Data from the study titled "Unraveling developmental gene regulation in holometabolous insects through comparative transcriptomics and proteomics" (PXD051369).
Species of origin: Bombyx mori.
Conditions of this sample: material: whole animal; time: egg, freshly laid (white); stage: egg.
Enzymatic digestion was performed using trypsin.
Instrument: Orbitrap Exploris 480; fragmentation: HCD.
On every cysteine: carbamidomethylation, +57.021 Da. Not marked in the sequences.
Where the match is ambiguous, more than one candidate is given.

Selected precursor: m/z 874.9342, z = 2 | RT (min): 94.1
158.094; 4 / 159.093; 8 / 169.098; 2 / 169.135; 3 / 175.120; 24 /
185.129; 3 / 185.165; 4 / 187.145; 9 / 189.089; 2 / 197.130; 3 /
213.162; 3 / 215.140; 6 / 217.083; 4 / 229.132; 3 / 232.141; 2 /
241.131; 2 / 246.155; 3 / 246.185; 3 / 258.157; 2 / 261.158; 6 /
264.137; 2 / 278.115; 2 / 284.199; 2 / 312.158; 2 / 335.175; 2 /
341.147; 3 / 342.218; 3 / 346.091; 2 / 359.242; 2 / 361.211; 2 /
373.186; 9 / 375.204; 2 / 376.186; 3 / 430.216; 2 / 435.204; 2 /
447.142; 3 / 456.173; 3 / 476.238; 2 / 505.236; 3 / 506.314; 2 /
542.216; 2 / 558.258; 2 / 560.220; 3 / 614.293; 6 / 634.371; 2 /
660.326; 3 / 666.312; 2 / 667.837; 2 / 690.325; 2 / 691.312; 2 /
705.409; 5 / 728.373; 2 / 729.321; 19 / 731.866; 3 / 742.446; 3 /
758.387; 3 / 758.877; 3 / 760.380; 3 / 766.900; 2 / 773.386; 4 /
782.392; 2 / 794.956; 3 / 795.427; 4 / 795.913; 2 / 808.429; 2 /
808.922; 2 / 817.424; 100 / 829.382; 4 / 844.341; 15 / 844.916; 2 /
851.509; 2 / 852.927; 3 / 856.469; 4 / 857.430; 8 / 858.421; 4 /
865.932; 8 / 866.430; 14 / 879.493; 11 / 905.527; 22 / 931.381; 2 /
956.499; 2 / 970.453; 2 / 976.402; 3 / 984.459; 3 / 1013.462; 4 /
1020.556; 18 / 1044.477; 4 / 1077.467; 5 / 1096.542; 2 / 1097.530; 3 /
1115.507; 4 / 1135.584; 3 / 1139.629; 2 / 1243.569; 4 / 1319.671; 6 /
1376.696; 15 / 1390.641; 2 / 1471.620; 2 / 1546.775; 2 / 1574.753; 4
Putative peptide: DTRGPSDDSIAQFLAR (near certain)
Modifications: none
Molecular formula: C73H117N23O27
Theoretical neutral mass: 1747.8489 Da
Precursor error: +2.8 ppm
Bond coverage: 14 of 15
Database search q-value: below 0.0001
Measured neutral mass: 1747.854 Da
Order taken from the database: P5-S6
Interpreted peaks:
ion	m/z
y1	175.120
y2	246.155
y3	359.242
y4	506.314
y5	634.371
y6	705.409
y8	905.527
y9	1020.556
y10	1135.584
y12	1319.671
y13	1376.696
y14(2+)	766.900
y15(2+)	817.424
b2	217.083
b3	373.186
b6	614.293
b7	729.321
b8	844.341
b9	931.381
b10	1044.477
b11	1115.507
b11(2+)	558.258
b12	1243.569
b13	1390.641
b15	1574.753
y1-NH3	158.094
y2-NH3	229.132
y3-NH3	342.218
y14-NH3(2+)	758.387
y15-H2O(2+)	808.429
y15-NH3(2+)	808.922
a2	189.089
precursor-H2O(2+)	865.932
precursor-NH3(2+)	866.430
internal IA	185.129
internal TR	258.157